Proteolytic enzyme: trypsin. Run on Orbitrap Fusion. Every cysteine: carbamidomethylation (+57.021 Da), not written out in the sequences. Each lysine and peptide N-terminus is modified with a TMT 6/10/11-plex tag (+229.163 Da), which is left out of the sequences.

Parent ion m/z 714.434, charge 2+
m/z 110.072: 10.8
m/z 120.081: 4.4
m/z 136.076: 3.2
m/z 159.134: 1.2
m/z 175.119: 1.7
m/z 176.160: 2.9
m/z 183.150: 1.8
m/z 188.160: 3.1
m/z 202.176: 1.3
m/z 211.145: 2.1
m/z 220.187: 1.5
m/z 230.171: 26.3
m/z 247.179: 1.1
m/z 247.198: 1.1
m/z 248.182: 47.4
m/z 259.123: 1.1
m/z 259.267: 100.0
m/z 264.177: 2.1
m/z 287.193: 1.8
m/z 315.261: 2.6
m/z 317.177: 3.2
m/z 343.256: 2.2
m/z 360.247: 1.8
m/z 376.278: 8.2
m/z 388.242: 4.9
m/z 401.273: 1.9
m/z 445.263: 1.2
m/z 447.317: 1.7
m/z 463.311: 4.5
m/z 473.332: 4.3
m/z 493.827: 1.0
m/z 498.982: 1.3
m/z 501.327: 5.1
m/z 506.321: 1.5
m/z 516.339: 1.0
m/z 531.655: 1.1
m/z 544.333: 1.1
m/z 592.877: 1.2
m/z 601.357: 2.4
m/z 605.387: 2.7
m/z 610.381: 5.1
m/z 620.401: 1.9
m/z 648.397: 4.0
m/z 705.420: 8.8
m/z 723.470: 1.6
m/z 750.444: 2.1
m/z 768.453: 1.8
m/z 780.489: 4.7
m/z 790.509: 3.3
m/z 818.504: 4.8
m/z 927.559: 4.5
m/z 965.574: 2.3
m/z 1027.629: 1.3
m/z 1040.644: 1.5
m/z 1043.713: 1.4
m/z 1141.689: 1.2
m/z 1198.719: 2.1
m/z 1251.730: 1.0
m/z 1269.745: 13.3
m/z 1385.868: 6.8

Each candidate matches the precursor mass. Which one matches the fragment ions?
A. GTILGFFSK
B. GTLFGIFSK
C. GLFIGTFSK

Pick B, GTLFGIFSK.

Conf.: 0.99
Fragment annotation:
120.081  imm(F)
230.171  cleaved tag
287.193  b(1)
360.247  a(2)
376.278  y(1)
388.242  b(2)
463.311  y(2)
473.332  a(3)
501.327  b(3)
610.381  y(3)
620.401  a(4)
648.397  b(4)
705.420  b(5)
723.470  y(4)
780.489  y(5)
790.509  a(6)
818.504  b(6)
927.559  y(6)
965.574  b(7)
1040.644  y(7)
1141.689  y(8)